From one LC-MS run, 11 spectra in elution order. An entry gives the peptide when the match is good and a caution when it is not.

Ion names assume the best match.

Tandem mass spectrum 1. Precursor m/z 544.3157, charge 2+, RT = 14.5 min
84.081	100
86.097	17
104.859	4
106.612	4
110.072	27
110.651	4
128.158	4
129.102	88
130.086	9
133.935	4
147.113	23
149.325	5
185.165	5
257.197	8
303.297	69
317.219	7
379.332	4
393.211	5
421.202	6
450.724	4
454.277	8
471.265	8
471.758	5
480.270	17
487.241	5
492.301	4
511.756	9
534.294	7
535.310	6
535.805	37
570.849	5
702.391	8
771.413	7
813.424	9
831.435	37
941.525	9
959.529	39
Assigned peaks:
| m/z | ion |
|---|---|
| 147.113 | y(1) +K |
| 317.219 | y(3) +GL |
| 454.277 | y(4) +H |
| 702.391 | y(6) +TF |
| 831.435 | y(7) +E |
| 959.529 | y(8) +K |
| 480.270 | y(8)^2+ |
| 257.197 | b(2) +KK |
| 771.413 | b(6) |
| 941.525 | b(8) +GL |
| 471.265 | b(8)^2+ |
| 129.102 | y(1)-18 |
| 130.086 | y(1)-17 |
| 813.424 | y(7)-18 |
| 471.758 | y(8)-17^2+ |
| 535.310 | parent-18^2+ |
| 535.805 | parent-17^2+ |
| 84.081 | imm K-17 |
| 86.097 | imm L/I |
| 110.072 | imm H |
Sequence: KKETFHGLK (prob. 99%)
Modified residues: none
Chemical formula: C50H82N14O13
Measured neutral mass: 1086.617 Da
Stretches of unproven order: T4-F5, G7-L8

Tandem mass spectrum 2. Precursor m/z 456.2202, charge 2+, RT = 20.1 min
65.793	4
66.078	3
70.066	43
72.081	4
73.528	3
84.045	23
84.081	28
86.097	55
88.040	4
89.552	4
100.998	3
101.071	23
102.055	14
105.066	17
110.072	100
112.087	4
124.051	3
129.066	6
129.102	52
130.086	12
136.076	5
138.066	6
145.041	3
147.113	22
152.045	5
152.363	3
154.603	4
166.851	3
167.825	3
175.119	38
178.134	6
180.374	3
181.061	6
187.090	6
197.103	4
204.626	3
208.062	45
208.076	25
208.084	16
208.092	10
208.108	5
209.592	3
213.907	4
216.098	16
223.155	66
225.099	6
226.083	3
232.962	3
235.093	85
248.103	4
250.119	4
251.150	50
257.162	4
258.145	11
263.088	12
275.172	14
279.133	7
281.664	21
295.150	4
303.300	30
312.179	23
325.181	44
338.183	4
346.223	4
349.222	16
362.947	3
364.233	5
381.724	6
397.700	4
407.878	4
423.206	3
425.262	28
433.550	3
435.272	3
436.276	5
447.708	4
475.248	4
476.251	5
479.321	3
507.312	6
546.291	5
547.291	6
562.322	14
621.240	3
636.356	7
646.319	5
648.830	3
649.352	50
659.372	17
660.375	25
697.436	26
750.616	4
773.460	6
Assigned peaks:
| m/z | ion |
|---|---|
| 175.119 | y(1) +R |
| 312.179 | y(2) +H |
| 425.262 | y(3) +L |
| 562.322 | y(4) +H |
| 281.664 | y(4)^2+ |
| 649.352 | y(5) +S |
| 325.181 | y(5)^2+ |
| 381.724 | y(6)^2+ +I |
| 263.088 | b(2) +C[Methylthio]I |
| 295.150 | y(2)-17 |
| 235.093 | a(2) |
| 447.708 | parent-17^2+ |
| 338.183 | int. ISH |
| 86.097 | imm L/I |
| 110.072 | imm H |
| 112.087 | imm R-17 |
Sequence: C[Methylthio]ISHLHR (prob. 98%)
Modified residues: methylthio (MMTS) blocking on C1
Chemical formula: C37H62N14O9S2
Measured neutral mass: 910.426 Da
Stretches of unproven order: none
Probably co-isolated: HILAAEQK, charge 2, m/z 455.26; its peaks: y(1) 147.113, b(2) 251.150, y(2) 275.172, b(3) 364.233, b(4) 435.272, y(4) 475.248, y(5) 546.291, y(6) 659.372

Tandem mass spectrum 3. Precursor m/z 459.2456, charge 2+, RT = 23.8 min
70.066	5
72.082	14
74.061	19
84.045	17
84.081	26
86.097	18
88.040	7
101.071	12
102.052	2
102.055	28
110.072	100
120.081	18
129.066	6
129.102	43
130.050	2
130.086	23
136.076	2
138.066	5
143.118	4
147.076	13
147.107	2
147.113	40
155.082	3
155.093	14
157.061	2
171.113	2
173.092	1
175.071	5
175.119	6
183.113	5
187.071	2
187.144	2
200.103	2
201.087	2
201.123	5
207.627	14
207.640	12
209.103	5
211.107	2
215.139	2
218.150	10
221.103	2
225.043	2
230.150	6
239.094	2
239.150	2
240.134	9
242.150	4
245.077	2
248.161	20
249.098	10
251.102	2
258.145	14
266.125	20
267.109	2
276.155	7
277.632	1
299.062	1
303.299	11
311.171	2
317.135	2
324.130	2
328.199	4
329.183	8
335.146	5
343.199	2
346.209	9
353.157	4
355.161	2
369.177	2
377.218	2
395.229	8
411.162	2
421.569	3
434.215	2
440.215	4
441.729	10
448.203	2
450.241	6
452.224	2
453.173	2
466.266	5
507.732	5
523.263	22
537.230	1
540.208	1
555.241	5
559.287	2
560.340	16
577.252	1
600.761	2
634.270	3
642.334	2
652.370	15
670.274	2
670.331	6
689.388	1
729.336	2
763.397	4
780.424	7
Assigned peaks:
| m/z | ion |
|---|---|
| 147.113 | y(1) +K |
| 248.161 | y(2) +T |
| 395.229 | y(3) +F |
| 466.266 | y(4) +A |
| 652.370 | y(6) +SV |
| 780.424 | y(7) +Q |
| 266.125 | b(2) +HQ |
| 353.157 | b(3) +S |
| 452.224 | b(4) +V |
| 523.263 | b(5) +A |
| 670.331 | b(6) +F |
| 129.102 | y(1)-18 |
| 130.086 | y(1)-17 |
| 230.150 | y(2)-18 |
| 377.218 | y(3)-18 |
| 763.397 | y(7)-17 |
| 249.098 | b(2)-17 |
| 335.146 | b(3)-18 |
| 434.215 | b(4)-18 |
| 642.334 | a(6) |
| 450.241 | parent-18^2+ |
| 143.118 | int. VA-28 |
| 171.113 | int. VA |
| 240.134 | int. SVA-18 |
| 258.145 | int. SVA |
| 72.082 | imm V |
| 74.061 | imm T |
| 84.045 | imm Q-17 |
| 84.081 | imm K-17 |
| 101.071 | imm Q |
| 110.072 | imm H |
| 120.081 | imm F |
Sequence: HQSVAFTK (prob. 99%)
Modified residues: none
Chemical formula: C41H64N12O12
Measured neutral mass: 916.477 Da
Stretches of unproven order: none

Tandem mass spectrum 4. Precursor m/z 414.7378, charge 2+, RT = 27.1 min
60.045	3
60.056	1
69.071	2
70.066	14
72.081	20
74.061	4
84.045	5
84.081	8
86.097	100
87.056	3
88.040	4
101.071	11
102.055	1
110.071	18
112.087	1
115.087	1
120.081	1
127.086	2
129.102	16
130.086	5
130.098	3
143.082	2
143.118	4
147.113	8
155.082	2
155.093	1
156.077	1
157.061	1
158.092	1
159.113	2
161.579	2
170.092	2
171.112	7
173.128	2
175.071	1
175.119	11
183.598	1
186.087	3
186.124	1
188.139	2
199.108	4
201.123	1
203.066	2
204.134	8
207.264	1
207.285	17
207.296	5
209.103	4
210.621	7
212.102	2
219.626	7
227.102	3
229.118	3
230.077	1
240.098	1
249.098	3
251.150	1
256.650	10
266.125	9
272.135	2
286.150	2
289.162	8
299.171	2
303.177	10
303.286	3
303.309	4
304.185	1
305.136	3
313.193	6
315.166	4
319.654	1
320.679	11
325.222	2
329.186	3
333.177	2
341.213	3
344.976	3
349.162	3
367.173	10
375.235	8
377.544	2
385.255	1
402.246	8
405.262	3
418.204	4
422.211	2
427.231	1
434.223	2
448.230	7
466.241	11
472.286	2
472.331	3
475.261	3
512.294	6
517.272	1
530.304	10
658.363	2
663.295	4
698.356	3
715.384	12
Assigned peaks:
| m/z | ion |
|---|---|
| 175.119 | y(1) +R |
| 289.162 | y(2) +N |
| 402.246 | y(3) +I |
| 530.304 | y(4) +Q |
| 658.363 | y(5) +Q |
| 715.384 | y(6) +G |
| 171.112 | b(2) +IG |
| 299.171 | b(3) +Q |
| 427.231 | b(4) +Q |
| 158.092 | y(1)-17 |
| 272.135 | y(2)-17 |
| 512.294 | y(4)-18 |
| 698.356 | y(6)-17 |
| 143.118 | a(2) |
| 84.045 | imm Q-17 |
| 86.097 | imm L/I |
| 87.056 | imm N |
| 101.071 | imm Q |
| 112.087 | imm R-17 |
Sequence: IGQQINR (prob. 99%)
Modified residues: none
Chemical formula: C34H61N13O11
Measured neutral mass: 827.461 Da
Stretches of unproven order: none

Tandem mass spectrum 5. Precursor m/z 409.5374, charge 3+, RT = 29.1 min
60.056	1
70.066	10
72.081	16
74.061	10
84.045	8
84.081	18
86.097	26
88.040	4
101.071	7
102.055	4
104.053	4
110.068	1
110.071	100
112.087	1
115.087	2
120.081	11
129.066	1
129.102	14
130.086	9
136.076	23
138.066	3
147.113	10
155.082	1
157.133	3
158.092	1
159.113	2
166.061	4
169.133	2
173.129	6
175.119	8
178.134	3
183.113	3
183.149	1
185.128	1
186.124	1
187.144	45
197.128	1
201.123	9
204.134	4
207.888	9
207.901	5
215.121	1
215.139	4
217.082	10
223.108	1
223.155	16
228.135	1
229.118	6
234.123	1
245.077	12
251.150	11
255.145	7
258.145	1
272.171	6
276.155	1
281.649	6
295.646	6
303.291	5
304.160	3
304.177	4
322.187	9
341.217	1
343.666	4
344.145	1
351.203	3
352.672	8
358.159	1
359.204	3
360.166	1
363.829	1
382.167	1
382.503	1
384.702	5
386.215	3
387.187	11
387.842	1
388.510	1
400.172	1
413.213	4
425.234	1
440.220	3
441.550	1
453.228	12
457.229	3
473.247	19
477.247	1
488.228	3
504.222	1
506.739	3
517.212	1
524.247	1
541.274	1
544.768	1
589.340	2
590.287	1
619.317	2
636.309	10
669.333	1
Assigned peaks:
| m/z | ion |
|---|---|
| 147.113 | y(1) +K |
| 74.061 | y(1)^2+ |
| 276.155 | y(2) +E |
| 413.213 | y(3) +H |
| 541.274 | y(4) +Q |
| 669.333 | y(5) +Q |
| 384.702 | y(6)^2+ +V |
| 506.739 | y(8)^2+ +DE |
| 215.139 | b(2) +TL |
| 129.102 | y(1)-18 |
| 130.086 | y(1)-17 |
| 258.145 | y(2)-18 |
| 524.247 | y(4)-17 |
| 440.220 | y(7)-18^2+ |
| 197.128 | b(2)-18 |
| 187.144 | a(2) |
| 344.145 | int. DEV |
| 358.159 | int. LDE |
| 457.229 | int. LDEV |
| 72.081 | imm V |
| 84.045 | imm E-18 |
| 84.081 | imm K-17 |
| 86.097 | imm L/I |
| 88.040 | imm D |
| 101.071 | imm Q |
| 102.055 | imm E |
| 110.071 | imm H |
Sequence: TLDEVQQHEK (prob. 95%)
Modified residues: none
Chemical formula: C51H83N15O20
Measured neutral mass: 1225.590 Da
Stretches of unproven order: T1-L2, D3-E4
Probably co-isolated: HIAMHYSNPR, charge 3, m/z 409.20; its peaks: y(1) 175.119, b(2) 251.150, y(2) 272.171, b(3) 322.187, y(3) 386.215, b(4) 453.228, y(4) 473.247, b(5) 590.287, y(5) 636.309

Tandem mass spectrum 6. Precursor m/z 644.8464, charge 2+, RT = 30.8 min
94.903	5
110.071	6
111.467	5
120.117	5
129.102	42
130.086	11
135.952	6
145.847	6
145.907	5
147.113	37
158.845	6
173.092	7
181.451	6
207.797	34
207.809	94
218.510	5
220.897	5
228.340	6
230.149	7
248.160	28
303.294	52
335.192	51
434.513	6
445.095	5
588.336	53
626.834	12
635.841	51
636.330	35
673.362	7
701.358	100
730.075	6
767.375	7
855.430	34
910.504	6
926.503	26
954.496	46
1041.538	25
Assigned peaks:
| m/z | ion |
|---|---|
| 147.113 | y(1) +K |
| 248.160 | y(2) +T |
| 335.192 | y(3) +S |
| 588.336 | y(6) +PGV |
| 701.358 | b(7) |
| 855.430 | b(9) +PG |
| 954.496 | b(10) +V |
| 1041.538 | b(11) +S |
| 129.102 | y(1)-18 |
| 130.086 | y(1)-17 |
| 230.149 | y(2)-18 |
| 673.362 | a(7) |
| 926.503 | a(10) |
| 635.841 | parent-18^2+ |
| 636.330 | parent-17^2+ |
Sequence: RTIGSGEPGVSTK (prob. 90%)
Modified residues: none
Chemical formula: C53H93N17O20
Measured neutral mass: 1287.678 Da
Stretches of unproven order: R1-E7, P8-G9

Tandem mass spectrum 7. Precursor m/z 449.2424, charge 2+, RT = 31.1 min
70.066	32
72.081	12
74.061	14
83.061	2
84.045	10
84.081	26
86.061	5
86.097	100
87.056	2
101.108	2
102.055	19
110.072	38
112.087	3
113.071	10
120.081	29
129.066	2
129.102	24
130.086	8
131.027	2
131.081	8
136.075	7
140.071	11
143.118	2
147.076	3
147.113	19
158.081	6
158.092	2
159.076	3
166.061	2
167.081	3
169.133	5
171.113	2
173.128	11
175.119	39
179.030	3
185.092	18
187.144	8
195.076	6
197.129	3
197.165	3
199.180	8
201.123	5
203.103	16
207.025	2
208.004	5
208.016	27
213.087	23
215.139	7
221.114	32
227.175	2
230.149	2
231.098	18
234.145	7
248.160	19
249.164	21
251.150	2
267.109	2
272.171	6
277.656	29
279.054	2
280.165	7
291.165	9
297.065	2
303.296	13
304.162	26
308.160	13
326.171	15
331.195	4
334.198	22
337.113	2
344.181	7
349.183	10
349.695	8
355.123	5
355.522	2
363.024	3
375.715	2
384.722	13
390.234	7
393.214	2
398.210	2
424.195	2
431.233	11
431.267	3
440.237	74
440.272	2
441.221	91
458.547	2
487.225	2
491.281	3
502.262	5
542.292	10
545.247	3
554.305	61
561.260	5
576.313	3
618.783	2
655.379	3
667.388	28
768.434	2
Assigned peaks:
| m/z | ion |
|---|---|
| 175.119 | y(1) +R |
| 304.162 | y(2) +E |
| 441.221 | y(3) +H |
| 554.305 | y(4) +L |
| 277.656 | y(4)^2+ |
| 667.388 | y(5) +L |
| 334.198 | y(5)^2+ |
| 768.434 | y(6) +T |
| 384.722 | y(6)^2+ |
| 231.098 | b(2) +ET |
| 344.181 | b(3) +L |
| 158.092 | y(1)-17 |
| 424.195 | y(3)-17 |
| 375.715 | y(6)-18^2+ |
| 213.087 | b(2)-18 |
| 326.171 | b(3)-18 |
| 576.313 | b(5)-18 |
| 102.055 | a(1) |
| 203.103 | a(2) |
| 440.237 | parent-18^2+ |
| 187.144 | int. TL-28 |
| 197.129 | int. TL-18 |
| 199.180 | int. LL-28 |
| 215.139 | int. TL |
| 227.175 | int. LL |
| 251.150 | int. LH |
| 267.109 | int. HE |
| 74.061 | imm T |
| 84.045 | imm E-18 |
| 86.097 | imm L/I |
| 110.072 | imm H |
| 112.087 | imm R-17 |
Sequence: ETLLHER (prob. 99%)
Modified residues: none
Chemical formula: C38H64N12O13
Measured neutral mass: 896.470 Da
Stretches of unproven order: none

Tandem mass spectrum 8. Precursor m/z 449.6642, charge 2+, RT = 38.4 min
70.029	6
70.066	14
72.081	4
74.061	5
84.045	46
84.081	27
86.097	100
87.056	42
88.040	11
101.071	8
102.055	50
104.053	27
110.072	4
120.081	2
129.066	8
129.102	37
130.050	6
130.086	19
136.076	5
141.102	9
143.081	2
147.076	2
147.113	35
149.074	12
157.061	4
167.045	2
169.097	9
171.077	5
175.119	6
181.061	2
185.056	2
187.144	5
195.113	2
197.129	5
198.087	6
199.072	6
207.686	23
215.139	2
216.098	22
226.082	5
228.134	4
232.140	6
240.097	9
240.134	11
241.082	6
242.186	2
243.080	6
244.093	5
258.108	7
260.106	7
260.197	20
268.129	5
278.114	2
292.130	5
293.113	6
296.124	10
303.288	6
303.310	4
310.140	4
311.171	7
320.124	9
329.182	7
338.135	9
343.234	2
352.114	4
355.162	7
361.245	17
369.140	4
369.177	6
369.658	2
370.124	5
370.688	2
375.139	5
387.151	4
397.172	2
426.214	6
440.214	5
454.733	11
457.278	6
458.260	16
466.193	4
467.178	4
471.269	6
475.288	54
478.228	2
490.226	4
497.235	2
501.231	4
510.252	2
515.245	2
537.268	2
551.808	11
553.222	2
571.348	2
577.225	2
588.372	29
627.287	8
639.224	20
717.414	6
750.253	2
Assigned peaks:
| m/z | ion |
|---|---|
| 175.119 | y(1) +R |
| 232.140 | y(2) +G |
| 490.226 | y(4) +EE |
| 639.224 | y(5) +C[Methylthio] |
| 260.106 | b(2) +MQ |
| 750.253 | y(6)-17 |
| 375.139 | y(6)-18^2+ |
| 243.080 | b(2)-17 |
| 84.045 | imm E-18 |
| 101.071 | imm Q |
| 102.055 | imm E |
| 104.053 | imm M |
Sequence: MQC[Methylthio]EEGR (prob. 80%) or another sequence or form (prob. 20%)
Measured neutral mass: 897.314 Da
Probably co-isolated: APAAEPAIGEHER, charge 3, m/z 449.89; its peaks: b(2) 169.097, b(3) 240.134, b(4) 311.171, b(5) 440.214, b(6) 537.268, y(5) 627.287

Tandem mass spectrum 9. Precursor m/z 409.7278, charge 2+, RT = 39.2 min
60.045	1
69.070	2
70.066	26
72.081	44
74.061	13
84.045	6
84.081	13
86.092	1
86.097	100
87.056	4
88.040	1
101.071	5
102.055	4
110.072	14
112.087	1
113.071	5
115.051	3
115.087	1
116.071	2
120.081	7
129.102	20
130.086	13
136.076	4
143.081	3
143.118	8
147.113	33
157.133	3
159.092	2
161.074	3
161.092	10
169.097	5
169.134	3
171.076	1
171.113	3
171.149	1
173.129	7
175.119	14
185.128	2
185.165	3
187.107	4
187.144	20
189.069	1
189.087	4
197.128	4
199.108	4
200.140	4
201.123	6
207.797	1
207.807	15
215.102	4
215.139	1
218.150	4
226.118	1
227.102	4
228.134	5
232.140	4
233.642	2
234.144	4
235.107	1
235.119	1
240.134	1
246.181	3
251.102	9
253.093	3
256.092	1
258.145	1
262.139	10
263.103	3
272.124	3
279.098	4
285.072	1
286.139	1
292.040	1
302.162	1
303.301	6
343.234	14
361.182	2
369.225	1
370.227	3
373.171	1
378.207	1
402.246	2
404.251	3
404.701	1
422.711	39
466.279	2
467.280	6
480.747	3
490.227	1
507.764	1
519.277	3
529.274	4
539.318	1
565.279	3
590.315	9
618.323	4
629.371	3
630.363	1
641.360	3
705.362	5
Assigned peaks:
| m/z | ion |
|---|---|
| 147.113 | y(1) +K |
| 246.181 | y(2) +V |
| 343.234 | y(3) +P |
| 618.323 | y(5) +QM[Oxidation] |
| 705.362 | y(6) +S |
| 201.123 | b(2) +IS |
| 129.102 | y(1)-18 |
| 130.086 | y(1)-17 |
| 641.360 | y(6)-64 |
| 173.129 | a(2) |
| 60.045 | imm S |
| 70.066 | imm P |
| 72.081 | imm V |
| 84.045 | imm Q-17 |
| 84.081 | imm K-17 |
| 86.097 | imm L/I |
| 101.071 | imm Q |
Sequence: ISQM[Oxidation]PVK (prob. 90%)
Modified residues: oxidation on M4
Chemical formula: C35H63N9O11S
Measured neutral mass: 817.441 Da
Stretches of unproven order: Q3-M4

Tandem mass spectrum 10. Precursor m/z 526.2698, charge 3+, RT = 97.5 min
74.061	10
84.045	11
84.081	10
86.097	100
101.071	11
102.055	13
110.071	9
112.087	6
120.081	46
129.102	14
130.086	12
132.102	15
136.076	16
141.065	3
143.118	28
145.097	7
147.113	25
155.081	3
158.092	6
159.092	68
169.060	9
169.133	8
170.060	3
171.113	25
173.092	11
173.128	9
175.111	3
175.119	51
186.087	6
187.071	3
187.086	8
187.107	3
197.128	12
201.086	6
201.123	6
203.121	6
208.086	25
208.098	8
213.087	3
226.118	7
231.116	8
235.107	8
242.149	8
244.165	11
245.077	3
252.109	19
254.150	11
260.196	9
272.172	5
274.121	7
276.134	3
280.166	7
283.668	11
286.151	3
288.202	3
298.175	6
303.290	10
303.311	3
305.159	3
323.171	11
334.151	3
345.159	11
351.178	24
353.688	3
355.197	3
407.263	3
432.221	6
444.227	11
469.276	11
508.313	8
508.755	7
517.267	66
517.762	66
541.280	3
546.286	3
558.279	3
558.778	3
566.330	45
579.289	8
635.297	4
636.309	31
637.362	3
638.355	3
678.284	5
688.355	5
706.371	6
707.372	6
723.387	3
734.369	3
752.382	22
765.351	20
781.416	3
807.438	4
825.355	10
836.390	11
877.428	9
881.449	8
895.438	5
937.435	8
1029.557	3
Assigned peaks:
| m/z | ion |
|---|---|
| 175.119 | y(1) +R |
| 432.221 | y(3) +QE |
| 579.289 | y(4) +F |
| 636.309 | y(5) +G |
| 765.351 | y(6) +E |
| 836.390 | y(7) +A |
| 937.435 | y(8) +T |
| 171.113 | b(2) +VA |
| 242.149 | b(3) +A |
| 444.227 | b(5) +MA |
| 541.280 | b(6) +P |
| 158.092 | y(1)-17 |
| 286.151 | y(2)-18 |
| 208.098 | y(3)-17^2+ |
| 558.279 | y(10)-18^2+ |
| 723.387 | b(8)-18 |
| 143.118 | a(2) |
| 274.121 | int. AAM |
| 280.166 | int. PVT-18 |
| 298.175 | int. PVT |
| 345.159 | int. AAMA |
| 74.061 | imm T |
| 84.045 | imm E-18 |
| 101.071 | imm Q |
| 102.055 | imm E |
| 112.087 | imm R-17 |
| 120.081 | imm F |
| 558.778 | y(10)-18^2+ 13C |
Sequence: VAAMAPVTAEGFQER (prob. 90%)
Modified residues: none
Chemical formula: C68H109N19O22S
Measured neutral mass: 1575.788 Da
Stretches of unproven order: V1-A2, M4-A5, Q13-E14

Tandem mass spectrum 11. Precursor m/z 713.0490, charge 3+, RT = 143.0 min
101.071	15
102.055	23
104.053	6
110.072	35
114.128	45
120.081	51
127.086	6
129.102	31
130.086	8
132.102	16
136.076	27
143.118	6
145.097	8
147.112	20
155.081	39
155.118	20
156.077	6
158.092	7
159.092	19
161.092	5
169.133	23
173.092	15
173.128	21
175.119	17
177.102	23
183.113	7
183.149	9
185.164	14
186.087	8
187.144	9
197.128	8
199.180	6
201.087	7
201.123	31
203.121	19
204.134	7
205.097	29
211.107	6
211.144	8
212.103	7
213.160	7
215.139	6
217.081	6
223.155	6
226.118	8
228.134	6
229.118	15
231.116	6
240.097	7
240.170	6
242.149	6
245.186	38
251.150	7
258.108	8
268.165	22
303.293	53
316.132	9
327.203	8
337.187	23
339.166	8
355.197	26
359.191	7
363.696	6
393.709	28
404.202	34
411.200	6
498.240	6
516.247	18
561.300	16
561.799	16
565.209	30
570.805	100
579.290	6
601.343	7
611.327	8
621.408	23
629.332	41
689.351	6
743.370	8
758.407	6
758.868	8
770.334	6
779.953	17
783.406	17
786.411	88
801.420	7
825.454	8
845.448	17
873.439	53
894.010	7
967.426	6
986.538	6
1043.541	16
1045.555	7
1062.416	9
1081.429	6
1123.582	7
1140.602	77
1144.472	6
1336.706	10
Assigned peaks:
| m/z | ion |
|---|---|
| 147.112 | y(1) +K |
| 561.300 | y(5) |
| 689.351 | y(6) +Q |
| 786.411 | y(7) +P |
| 393.709 | y(7)^2+ |
| 873.439 | y(8) +S |
| 986.538 | y(9) +L |
| 1043.541 | y(10) +G |
| 1140.602 | y(11) +P |
| 570.805 | y(11)^2+ |
| 1336.706 | y(13) +PV |
| 825.454 | y(16)^2+ +SLL |
| 173.092 | b(2) +AT |
| 801.420 | b(8) |
| 129.102 | y(1)-18 |
| 130.086 | y(1)-17 |
| 359.191 | y(3)-17 |
| 1123.582 | y(11)-17 |
| 561.799 | y(11)-18^2+ |
| 611.327 | y(12)-18^2+ |
| 155.081 | b(2)-18 |
| 783.406 | b(8)-18 |
| 145.097 | a(2) |
| 242.149 | a(3) |
| 268.165 | int. PGL |
| 316.132 | int. PMS |
| 355.197 | int. PGLS |
| 411.200 | int. PQGQ |
| 516.247 | int. PMSSL |
| 629.332 | int. PMSSLL |
| 101.071 | imm Q |
| 104.053 | imm M |
Sequence: ATPMSSLLPVPGLSPQGQQTK (prob. 99%)
Modified residues: none
Chemical formula: C93H157N25O30S
Measured neutral mass: 2136.125 Da
Stretches of unproven order: A1-T2, P3-S5, S6-L8, P9-V10, G17-T20

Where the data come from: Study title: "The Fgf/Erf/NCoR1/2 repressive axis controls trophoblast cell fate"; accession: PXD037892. Origin (species): Mus musculus. Sample conditions: strain: TSGFP trophoblast stem cell line; material: trophoblast stem cells; genotype: Tbl1x-3xFlag overexpression; treatment: PD0325901; dose: 3 µM; extract: anti-FLAG co-immunoprecipitation of nuclear extract, on-bead digest; method: Q Exactive HF. The digestion used trypsin. Peptide fragmentation: HCD.